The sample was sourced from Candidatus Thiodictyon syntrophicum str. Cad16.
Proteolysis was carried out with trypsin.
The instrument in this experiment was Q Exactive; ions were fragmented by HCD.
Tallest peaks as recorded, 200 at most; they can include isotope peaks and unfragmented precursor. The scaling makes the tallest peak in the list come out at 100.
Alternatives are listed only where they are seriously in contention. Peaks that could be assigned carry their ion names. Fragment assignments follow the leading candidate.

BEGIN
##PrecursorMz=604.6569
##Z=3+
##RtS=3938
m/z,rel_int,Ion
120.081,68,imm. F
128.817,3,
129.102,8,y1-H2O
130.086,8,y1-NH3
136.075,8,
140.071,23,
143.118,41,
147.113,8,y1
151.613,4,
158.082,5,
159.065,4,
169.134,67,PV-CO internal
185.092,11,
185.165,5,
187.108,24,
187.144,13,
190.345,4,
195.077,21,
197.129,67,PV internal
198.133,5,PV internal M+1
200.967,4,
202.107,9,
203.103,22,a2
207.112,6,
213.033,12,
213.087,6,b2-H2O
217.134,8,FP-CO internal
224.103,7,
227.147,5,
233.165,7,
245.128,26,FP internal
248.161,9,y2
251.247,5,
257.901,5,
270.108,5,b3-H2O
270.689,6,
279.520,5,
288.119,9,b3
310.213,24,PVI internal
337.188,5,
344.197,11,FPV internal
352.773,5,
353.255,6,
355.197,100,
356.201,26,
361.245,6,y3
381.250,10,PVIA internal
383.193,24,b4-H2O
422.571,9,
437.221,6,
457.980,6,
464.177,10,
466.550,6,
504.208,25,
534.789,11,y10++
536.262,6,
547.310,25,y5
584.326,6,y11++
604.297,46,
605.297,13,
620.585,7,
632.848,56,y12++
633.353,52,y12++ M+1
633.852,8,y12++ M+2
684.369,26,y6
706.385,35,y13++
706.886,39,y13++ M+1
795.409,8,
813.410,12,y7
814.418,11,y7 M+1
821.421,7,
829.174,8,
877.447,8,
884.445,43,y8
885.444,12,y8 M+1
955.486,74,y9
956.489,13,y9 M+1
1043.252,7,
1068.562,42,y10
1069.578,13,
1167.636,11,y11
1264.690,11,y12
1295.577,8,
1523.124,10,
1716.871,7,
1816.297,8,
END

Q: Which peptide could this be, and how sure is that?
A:
- ETGIFPVIAAEHGELTK, 0.99

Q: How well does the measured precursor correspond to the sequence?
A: Calculation gives m/z 604.6561, hence an error of +1.3 ppm.

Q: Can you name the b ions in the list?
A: b3.

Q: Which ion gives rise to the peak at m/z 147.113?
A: The peak at m/z 147.113 is assigned to y1, which represents the last residue (K), charge 1+.

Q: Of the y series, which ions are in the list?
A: y1, y2, y3, y5, y6, y7, y8, y9, y10, y11, y12 and y13.